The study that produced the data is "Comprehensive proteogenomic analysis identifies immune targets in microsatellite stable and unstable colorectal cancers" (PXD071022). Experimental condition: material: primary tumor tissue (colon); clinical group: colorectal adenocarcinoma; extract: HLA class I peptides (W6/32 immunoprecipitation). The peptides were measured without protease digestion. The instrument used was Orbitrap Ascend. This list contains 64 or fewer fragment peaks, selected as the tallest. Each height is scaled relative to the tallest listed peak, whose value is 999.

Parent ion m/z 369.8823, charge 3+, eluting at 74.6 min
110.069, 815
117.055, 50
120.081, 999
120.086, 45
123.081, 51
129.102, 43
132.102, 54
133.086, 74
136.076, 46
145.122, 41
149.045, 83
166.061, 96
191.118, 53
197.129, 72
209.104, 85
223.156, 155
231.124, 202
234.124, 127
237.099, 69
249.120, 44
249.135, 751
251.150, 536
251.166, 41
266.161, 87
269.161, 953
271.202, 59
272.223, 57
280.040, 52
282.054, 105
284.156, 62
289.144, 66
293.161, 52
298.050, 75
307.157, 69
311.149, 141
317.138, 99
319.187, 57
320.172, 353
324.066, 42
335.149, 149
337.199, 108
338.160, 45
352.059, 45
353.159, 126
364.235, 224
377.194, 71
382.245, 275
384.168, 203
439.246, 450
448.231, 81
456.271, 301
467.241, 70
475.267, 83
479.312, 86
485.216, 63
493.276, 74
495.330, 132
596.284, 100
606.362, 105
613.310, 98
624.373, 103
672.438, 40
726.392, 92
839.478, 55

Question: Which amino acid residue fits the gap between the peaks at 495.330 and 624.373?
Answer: The interval measures 129.043 and matches glutamate (E), residue mass 129.043.

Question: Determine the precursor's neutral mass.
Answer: The value is 1106.625 Da, the product of (m/z − 1.00728) and 3.

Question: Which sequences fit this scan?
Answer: KHAFEIIHL [0.99]

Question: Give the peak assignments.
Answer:
* 110.069 = immonium H
* 120.081 = immonium F
* 132.102 = y1+
* 209.104 = internal HA
* 234.124 = b4-NH3++
* 249.135 = b2-NH3+
* 251.150 = y2-H2O+
* 266.161 = b2+
* 269.161 = y2+
* 307.157 = b5++
* 319.187 = b3-H2O+
* 320.172 = b3-NH3+
* 337.199 = b3+
* 364.235 = y3-H2O+
* 382.245 = y3+
* 467.241 = b4-NH3+
* 485.216 = internal HAFE
* 493.276 = internal EIIH
* 495.330 = y4+
* 596.284 = b5-NH3+
* 606.362 = y5-H2O+
* 613.310 = b5+
* 624.373 = y5+
* 726.392 = b6+
* 839.478 = b7+